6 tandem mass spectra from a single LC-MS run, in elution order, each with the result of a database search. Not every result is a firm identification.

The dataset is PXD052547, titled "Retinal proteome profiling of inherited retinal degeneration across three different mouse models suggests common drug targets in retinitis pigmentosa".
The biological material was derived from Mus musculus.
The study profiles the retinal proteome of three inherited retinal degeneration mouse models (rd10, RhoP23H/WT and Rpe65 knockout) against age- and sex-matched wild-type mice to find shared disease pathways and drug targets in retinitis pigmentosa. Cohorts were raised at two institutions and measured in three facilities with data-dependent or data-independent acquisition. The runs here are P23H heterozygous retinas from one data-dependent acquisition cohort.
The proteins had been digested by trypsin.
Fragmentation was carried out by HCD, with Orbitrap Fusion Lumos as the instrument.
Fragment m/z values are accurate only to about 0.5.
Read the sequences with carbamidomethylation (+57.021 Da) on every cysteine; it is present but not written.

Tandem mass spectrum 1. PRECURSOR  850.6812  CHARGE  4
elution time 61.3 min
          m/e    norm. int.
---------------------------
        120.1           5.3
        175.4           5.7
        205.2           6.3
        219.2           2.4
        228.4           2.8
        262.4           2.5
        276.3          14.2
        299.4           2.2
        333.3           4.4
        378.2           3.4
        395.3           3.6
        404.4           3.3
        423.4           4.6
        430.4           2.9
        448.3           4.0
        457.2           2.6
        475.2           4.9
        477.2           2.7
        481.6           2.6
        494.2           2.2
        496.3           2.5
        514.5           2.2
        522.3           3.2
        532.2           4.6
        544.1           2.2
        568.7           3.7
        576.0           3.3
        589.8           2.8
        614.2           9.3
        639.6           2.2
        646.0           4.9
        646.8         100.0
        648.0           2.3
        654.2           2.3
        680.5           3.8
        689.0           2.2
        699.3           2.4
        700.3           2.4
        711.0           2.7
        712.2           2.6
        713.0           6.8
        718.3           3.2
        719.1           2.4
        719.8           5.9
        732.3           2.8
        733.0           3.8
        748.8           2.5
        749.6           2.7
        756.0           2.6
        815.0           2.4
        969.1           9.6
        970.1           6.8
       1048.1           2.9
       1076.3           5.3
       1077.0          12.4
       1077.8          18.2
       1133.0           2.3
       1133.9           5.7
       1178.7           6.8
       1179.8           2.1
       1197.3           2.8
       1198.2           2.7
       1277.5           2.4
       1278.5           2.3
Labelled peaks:
- y1, 175.4
- b2, 205.2
- b3, 333.3
- b4, 404.4
- y4, 514.5
- y17 3+, 614.2
- y18 3+, 646.8
- y18 2+, 969.1
- y21 2+, 1077.0
Best candidate: FGQAATMEGIGAIGGTPPAFNRPAPGAEFAPNKR isolated at M+1 - medium, 80%

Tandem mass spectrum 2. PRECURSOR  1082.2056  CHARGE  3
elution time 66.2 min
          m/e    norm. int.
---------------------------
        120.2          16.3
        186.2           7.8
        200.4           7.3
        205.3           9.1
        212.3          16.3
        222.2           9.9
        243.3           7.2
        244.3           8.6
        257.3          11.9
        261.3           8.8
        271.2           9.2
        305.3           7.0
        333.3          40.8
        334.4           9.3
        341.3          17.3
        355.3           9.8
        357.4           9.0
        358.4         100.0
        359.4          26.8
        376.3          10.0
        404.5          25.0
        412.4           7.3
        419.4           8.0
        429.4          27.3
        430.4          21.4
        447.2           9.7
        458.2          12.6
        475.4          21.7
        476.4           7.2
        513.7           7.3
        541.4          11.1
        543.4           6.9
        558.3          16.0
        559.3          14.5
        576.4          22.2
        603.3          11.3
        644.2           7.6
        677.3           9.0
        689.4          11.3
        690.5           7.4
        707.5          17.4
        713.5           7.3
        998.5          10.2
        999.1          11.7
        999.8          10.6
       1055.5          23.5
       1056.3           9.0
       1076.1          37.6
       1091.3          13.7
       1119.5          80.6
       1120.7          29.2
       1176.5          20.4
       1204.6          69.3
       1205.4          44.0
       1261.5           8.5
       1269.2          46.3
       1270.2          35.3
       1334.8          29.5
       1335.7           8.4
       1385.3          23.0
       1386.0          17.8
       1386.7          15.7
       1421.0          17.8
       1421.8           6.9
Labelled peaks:
- imm. F, 120.2
- b2, 205.3
- y2-H2O, 243.3
- y2-NH3, 244.3
- y2, 261.3
- y3-NH3, 341.3
- y3, 358.4
- y3 isotope, 359.4
- y4-NH3, 412.4
- y4, 429.4
- b5-H2O, 458.2
- y5, 576.4
- y20 2+, 999.1
- y21 2+, 1055.5
- precursor-H2O 3+, 1076.1
- y22 2+, 1091.3
- y23 2+, 1119.5
- y24 2+, 1176.5
- y25 2+, 1204.6
- y26 2+, 1269.2
- y27 2+ or a15, 1334.8
- y28 2+, 1385.3
- y29 2+, 1421.0
Best candidate: FGEAATMEGIGAIGGTPPAFN(+0.98)RPAPGAEFAPNK - medium, 65%

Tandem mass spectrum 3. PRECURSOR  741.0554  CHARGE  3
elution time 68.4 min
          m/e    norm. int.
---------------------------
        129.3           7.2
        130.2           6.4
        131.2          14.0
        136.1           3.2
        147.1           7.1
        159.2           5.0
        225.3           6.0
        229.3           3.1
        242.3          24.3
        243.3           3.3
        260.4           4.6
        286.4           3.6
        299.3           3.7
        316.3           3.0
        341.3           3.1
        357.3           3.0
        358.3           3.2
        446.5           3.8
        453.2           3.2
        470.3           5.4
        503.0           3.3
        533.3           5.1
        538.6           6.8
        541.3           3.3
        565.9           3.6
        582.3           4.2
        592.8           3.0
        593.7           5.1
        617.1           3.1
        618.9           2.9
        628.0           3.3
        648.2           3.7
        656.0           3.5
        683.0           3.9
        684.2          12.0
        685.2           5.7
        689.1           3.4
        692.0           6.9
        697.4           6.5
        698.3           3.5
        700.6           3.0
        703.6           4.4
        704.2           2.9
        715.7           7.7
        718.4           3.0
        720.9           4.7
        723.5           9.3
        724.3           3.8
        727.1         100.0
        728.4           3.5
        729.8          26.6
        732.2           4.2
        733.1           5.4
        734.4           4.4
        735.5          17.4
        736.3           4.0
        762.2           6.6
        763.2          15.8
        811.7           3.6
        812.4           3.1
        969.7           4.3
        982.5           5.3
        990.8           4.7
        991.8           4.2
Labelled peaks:
- imm. Y, 136.1
- y1, 147.1
- imm. W, 159.2
- b2 or y2-H2O, 242.3
- b3, 299.3
- b4, 470.3
- y4, 533.3
- y11 2+, 684.2
- b13 2+, 729.8
- y6, 763.2
Best candidate: LQGK(+43.01)EVGVYEALKDDSWLK - fairly high, 90%

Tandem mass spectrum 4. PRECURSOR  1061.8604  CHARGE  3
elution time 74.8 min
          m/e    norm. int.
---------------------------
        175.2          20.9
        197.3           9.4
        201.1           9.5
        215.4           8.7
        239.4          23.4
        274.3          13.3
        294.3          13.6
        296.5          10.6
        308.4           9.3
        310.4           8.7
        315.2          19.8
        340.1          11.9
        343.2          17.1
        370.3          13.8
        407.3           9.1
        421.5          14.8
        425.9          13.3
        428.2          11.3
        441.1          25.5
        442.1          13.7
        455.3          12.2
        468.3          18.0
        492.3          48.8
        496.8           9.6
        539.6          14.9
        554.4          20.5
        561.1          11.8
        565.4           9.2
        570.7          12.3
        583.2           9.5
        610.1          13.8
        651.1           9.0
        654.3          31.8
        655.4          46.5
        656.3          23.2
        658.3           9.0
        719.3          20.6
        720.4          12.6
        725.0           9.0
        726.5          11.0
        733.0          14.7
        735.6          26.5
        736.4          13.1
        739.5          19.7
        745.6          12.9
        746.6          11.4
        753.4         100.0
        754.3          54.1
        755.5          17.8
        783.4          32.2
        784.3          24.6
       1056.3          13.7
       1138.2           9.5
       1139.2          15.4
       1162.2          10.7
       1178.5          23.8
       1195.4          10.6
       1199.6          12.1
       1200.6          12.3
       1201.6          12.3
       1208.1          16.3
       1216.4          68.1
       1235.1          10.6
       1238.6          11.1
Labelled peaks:
- y1, 175.2
- y2, 274.3
- b8 2+, 425.9
- b4, 468.3
- y4, 492.3
- b6, 654.3
- y5, 655.4
- y5 isotope, 656.3
- b7, 753.4
- b7 isotope, 754.3
- y6, 783.4
- b22 2+, 1200.6
Best candidate: THTQDAVPLTLGQEFSGYVQQVQYAM(+15.99)VR isolated at M+1 - low, 50%; alternatively THTQDAVPLTLGQEFSGYVQ(+0.98)QVQYAM(+15.99)VR - very low, 15%; alternatively THTQDAVPLTLGQEFSGYVQQVQ(+0.98)YAM(+15.99)VR - very low, 10%; alternatively THTQDAVPLTLGQEFSGYVQQ(+0.98)VQYAM(+15.99)VR - very low, 10%

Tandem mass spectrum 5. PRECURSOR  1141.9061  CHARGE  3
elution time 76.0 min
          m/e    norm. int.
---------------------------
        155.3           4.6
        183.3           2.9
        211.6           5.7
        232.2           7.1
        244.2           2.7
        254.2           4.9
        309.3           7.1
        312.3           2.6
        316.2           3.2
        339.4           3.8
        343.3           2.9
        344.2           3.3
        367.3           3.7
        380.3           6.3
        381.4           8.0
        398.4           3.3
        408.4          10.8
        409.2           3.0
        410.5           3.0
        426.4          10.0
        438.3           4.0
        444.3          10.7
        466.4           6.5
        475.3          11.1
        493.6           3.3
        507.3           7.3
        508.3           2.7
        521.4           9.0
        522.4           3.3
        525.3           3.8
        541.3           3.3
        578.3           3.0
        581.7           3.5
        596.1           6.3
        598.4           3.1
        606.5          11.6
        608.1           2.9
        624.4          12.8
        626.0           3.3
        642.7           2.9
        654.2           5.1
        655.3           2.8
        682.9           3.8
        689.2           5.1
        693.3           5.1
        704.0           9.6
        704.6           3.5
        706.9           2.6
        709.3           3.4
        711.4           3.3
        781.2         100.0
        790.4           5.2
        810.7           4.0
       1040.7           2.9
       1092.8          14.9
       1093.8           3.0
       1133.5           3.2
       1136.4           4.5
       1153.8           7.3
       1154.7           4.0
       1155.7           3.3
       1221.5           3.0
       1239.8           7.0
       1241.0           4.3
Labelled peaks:
- y2, 232.2
- b3, 316.2
- b5-H2O, 426.4
- b5, 444.3
- y4, 475.3
- b6, 541.3
- y13 2+, 704.0
- b8, 711.4
- y15 2+, 781.2
- y7, 790.4
- y9, 1040.7
- y22 2+, 1092.8
- y10, 1153.8
- y10 isotope, 1154.7
- b13, 1239.8
Best candidate: SLDGAPIGVVDQSPPGEGSVPGPGVISYTTIQDGR isolated at M+1 - fairly high, 90%

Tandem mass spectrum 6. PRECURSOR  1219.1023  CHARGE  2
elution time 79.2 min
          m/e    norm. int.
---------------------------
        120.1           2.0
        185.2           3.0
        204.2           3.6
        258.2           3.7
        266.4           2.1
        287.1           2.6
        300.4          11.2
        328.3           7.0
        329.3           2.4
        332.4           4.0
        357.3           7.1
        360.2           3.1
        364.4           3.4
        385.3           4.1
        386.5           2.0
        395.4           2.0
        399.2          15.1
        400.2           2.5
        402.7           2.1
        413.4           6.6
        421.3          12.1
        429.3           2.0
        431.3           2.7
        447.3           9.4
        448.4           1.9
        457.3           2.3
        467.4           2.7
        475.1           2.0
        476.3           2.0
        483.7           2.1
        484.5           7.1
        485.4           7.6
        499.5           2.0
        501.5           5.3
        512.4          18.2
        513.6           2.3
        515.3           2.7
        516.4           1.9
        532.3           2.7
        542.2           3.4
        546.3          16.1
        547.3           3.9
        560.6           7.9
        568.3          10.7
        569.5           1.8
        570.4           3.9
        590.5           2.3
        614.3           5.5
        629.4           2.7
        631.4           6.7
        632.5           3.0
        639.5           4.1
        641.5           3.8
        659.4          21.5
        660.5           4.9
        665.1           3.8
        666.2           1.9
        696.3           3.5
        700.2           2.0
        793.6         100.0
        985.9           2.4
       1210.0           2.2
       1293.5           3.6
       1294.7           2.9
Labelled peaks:
- imm. F, 120.1
- a2, 185.2
- y2, 204.2
- a3, 300.4
- b3, 328.3
- y3, 364.4
- b4, 399.2
- b4 isotope, 400.2
- y4, 421.3
- a5, 484.5
- b5, 512.4
- b5 isotope, 513.6
- y5, 568.3
- y5 isotope, 569.5
- y12 2+, 590.5
- a6, 631.4
- y6, 639.5
- b6-H2O, 641.5
- b6, 659.4
- b6 isotope, 660.5
- y7, 696.3
- y8, 793.6
Best candidate: VLDALFPCVQGGTTAIPGAFGCGK isolated at M+1 - medium, 80%; alternatively VLDALFPCVQ(+0.98)GGTTAIPGAFGCGK - very low, 5%
The 1 Da shift has two readings: isotope or deamidation.